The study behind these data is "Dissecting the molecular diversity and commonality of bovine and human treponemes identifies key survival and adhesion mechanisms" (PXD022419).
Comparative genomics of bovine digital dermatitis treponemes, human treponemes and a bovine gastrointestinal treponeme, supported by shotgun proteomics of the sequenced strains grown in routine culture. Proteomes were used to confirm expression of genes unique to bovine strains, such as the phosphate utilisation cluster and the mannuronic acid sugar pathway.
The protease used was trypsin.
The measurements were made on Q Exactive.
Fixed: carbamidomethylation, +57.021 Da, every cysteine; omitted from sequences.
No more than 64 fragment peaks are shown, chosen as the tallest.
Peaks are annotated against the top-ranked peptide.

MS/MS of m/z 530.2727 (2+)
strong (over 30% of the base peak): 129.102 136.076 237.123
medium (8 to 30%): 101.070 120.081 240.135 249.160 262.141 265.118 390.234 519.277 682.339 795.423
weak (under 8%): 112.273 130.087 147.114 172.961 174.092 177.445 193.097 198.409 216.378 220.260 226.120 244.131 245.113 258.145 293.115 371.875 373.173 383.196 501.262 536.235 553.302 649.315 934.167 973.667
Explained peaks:
129.102: y(1)-H2O
130.087: y(1)-NH3
136.076: Y immonium
147.114: y(1)
237.123: a(2)
240.135: int EK-H2O
244.131: y(2)-H2O
245.113: y(2)-NH3
258.145: int EK
262.141: y(2)
265.118: b(2)
293.115: int YE
373.173: int EKD
390.234: y(3)
501.262: y(4)-H2O
519.277: y(4)
536.235: int YEKD
682.339: y(5)
795.423: y(6)
Sequence: TYIYEKDK
Estimated confidence: almost certain
Other contenders: none
Modifications: none; Explained intensity: 79%; Cleavages seen: 6 of 7; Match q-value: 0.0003; Protein match: Filament protein A (cfpA, S6A2D1); Precursor neutral mass: 1058.531 Da; Order not fixed by the main ion series: T1-Y2